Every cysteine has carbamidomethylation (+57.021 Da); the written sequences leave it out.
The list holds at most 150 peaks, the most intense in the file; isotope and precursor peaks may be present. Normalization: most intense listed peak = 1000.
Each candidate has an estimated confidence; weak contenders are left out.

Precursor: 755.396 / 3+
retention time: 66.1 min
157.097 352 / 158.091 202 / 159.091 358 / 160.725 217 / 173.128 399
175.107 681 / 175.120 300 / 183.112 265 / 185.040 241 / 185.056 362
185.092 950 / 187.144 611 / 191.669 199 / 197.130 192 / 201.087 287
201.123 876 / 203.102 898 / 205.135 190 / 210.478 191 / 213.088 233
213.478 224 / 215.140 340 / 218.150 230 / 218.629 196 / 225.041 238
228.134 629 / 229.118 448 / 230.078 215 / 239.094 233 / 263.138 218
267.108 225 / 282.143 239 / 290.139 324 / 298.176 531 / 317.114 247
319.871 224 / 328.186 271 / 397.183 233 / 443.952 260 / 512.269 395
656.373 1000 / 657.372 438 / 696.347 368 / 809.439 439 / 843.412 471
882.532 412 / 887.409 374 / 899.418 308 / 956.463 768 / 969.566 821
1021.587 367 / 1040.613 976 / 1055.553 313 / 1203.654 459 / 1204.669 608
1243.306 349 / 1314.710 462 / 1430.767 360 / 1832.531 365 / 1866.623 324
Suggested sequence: TTLDNSTTVQYASLIHSLTAK (prob. 0.90)
Matched intensity: 37%
Cleavages seen: 7 of 20
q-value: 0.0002
Protein match: Dynein light chain roadblock (RRG08_041710, A0AAE1D701)
Position in protein: 33-53
Taxon: Elysia crispata
Residues the ladder does not order: L3-Q10, H16-T19, A20-K21
Identified fragments: 175.107 -> a(2); 185.092 -> b(2)-H2O; 201.123 -> y(2)-NH3; 203.102 -> b(2); 218.150 -> y(2); 298.176 -> b(3)-H2O; 656.373 -> y(6); 657.372 -> y(6) 13C; 882.532 -> y(8); 969.566 -> y(9); 1040.613 -> y(10); 1203.654 -> y(11); 1314.710 -> y(12)-NH3

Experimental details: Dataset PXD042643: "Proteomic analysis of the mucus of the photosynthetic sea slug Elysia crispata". The biological material was derived from Elysia crispata. The study characterises the protein composition of mucus secreted by the photosynthetic sea slug Elysia crispata. Mucus was collected from laboratory-reared adults as three pooled samples (seven animals each) to assess sampling reproducibility and annotate mucus protein functions. Digestion of the proteins employed trypsin. For these measurements the instrument was Q Exactive and fragmentation was done by HCD.